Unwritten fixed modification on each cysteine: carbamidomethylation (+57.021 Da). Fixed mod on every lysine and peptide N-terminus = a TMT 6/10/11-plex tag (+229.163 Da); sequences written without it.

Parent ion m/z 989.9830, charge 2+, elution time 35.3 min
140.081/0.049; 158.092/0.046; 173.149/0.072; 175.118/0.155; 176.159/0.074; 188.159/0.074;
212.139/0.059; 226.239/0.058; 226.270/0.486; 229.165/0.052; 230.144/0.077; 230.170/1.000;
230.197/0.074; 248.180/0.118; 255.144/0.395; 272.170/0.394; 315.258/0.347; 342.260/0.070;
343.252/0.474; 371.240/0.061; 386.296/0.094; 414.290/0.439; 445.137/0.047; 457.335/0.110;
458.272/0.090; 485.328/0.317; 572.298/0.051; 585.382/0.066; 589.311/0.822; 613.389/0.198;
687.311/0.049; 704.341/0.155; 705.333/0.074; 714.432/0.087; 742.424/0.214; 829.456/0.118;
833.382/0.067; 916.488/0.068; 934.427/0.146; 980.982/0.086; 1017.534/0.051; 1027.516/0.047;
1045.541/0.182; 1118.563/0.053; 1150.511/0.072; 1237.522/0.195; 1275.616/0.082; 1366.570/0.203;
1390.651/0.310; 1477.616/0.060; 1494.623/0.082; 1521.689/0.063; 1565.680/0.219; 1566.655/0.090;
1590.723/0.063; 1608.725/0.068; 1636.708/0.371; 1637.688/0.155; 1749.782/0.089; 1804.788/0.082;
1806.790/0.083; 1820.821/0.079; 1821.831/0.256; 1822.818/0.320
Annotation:
175.118	y1
272.170	y2
371.240	y3
458.272	y4
589.311	y5
704.341	y6
833.382	y7
934.427	y8
1150.511	y10
1237.522	y11
1366.570	y12
1494.623	y13
1565.680	y14
1636.708	y15
343.252	b1
414.290	b2
485.328	b3
613.389	b4
742.424	b5
829.456	b6
916.488	b7
1045.541	b8
1275.616	b10
1390.651	b11
1521.689	b12
1608.725	b13
158.092	y1-NH3
255.144	y2-NH3
687.311	y6-NH3
1477.616	y13-NH3
1027.516	b8-H2O
1590.723	b13-H2O
315.258	a1
386.296	a2
457.335	a3
714.432	a5
1017.534	a8
980.982	prec-H2O++
230.170	whole tag
Proposed peptide: LAAQESSETEDMSVPR (99%)
Cleavages seen: 15 of 15; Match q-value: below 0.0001; From protein: WASH complex subunit 2A (WASHC2A, Q641Q2); Location: 1048-1063; Protein's organism: Homo sapiens

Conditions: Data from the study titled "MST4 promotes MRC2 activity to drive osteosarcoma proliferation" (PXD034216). The biological source of the sample is Homo sapiens. The sample: strain: SaOS-2; material: osteosarcoma cells; tmt mix: MST4 overexpression and empty vector control, three replicates each. Enzyme used for proteolysis: trypsin. Acquisition: HCD on Orbitrap Fusion.